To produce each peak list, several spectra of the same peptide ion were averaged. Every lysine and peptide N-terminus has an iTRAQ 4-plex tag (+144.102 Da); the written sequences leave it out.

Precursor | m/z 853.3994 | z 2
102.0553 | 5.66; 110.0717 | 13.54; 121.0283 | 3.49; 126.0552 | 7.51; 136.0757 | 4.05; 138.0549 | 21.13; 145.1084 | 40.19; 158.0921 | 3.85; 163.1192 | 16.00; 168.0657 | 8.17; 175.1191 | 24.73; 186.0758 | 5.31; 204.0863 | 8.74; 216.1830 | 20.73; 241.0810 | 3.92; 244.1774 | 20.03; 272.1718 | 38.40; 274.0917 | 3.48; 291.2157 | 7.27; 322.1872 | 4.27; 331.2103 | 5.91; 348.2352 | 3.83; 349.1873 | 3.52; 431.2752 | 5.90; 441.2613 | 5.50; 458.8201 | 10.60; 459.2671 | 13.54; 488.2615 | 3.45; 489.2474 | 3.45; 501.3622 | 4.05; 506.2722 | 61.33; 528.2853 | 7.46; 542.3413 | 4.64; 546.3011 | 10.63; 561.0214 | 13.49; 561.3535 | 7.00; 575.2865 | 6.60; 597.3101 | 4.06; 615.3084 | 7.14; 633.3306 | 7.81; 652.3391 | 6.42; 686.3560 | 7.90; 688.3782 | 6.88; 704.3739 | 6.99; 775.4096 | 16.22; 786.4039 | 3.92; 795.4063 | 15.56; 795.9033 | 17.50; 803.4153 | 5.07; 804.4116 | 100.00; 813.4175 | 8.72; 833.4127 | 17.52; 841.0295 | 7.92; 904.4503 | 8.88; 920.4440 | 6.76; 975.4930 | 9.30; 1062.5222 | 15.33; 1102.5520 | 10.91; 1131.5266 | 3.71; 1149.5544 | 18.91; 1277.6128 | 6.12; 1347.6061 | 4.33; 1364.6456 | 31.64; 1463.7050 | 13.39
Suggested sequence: VSQSSAESLS(ph)PSFR
Match probability: 99%
Mods: phosphorylation on S10 | Calculated monoisotopic mass: 1704.7842 Da | Intensity explained: 63% | Bonds covered: 11 of 13 | Protein match: Inactive tyrosine-protein kinase PRAG1 (Prag1, Q571I4) | Residues: 711-724 | Taxon: Mus musculus
Identified fragments:
102.0553 | 5.66 "E immonium"; 110.0717 | 13.54 "unknown"; 121.0283 | 3.49 "unknown"; 126.0552 | 7.51 "unknown"; 136.0757 | 4.05 "unknown"; 138.0549 | 21.13 "unknown"; 145.1084 | 40.19 "whole tag"; 158.0921 | 3.85 "y1-NH3"; 163.1192 | 16.00 "unknown"; 168.0657 | 8.17 "unknown"; 175.1191 | 24.73 "y1"; 186.0758 | 5.31 "unknown"; 204.0863 | 8.74 "unknown"; 216.1830 | 20.73 "a1"; 241.0810 | 3.92 "unknown"; 244.1774 | 20.03 "b1"; 272.1718 | 38.40 "unknown"; 274.0917 | 3.48 "unknown"; 291.2157 | 7.27 "unknown"; 322.1872 | 4.27 "y2"; 331.2103 | 5.91 "b2"; 348.2352 | 3.83 "unknown"; 349.1873 | 3.52 "unknown"; 431.2752 | 5.90 "a3"; 441.2613 | 5.50 "b3-H2O"; 458.8201 | 10.60 "unknown"; 459.2671 | 13.54 "b3"; 488.2615 | 3.45 "y4-H2O"; 489.2474 | 3.45 "y4-NH3"; 501.3622 | 4.05 "unknown"; 506.2722 | 61.33 "y4"; 528.2853 | 7.46 "b4-H2O"; 542.3413 | 4.64 "unknown"; 546.3011 | 10.63 "b4"; 561.0214 | 13.49 "unknown"; 561.3535 | 7.00 "unknown"; 575.2865 | 6.60 "unknown"; 597.3101 | 4.06 "unknown"; 615.3084 | 7.14 "unknown"; 633.3306 | 7.81 "b5"; 652.3391 | 6.42 "unknown"; 686.3560 | 7.90 "b6-H2O"; 688.3782 | 6.88 "y6-H3PO4"; 704.3739 | 6.99 "b6"; 775.4096 | 16.22 "y7-H3PO4"; 786.4039 | 3.92 "unknown"; 795.4063 | 15.56 "unknown"; 795.9033 | 17.50 "unknown"; 803.4153 | 5.07 "unknown"; 804.4116 | 100.00 "parent-H3PO4²⁺"; 813.4175 | 8.72 "unknown"; 833.4127 | 17.52 "b7"; 841.0295 | 7.92 "unknown"; 904.4503 | 8.88 "y8-H3PO4"; 920.4440 | 6.76 "b8"; 975.4930 | 9.30 "y9-H3PO4"; 1062.5222 | 15.33 "y10-H3PO4"; 1102.5520 | 10.91 "b10-H3PO4"; 1131.5266 | 3.71 "unknown"; 1149.5544 | 18.91 "y11-H3PO4"; 1277.6128 | 6.12 "y12-H3PO4"; 1347.6061 | 4.33 "unknown"; 1364.6456 | 31.64 "y13-H3PO4"; 1463.7050 | 13.39 "unknown"

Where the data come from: The biological source of the sample is Mus musculus. Method used for fragmentation: HCD.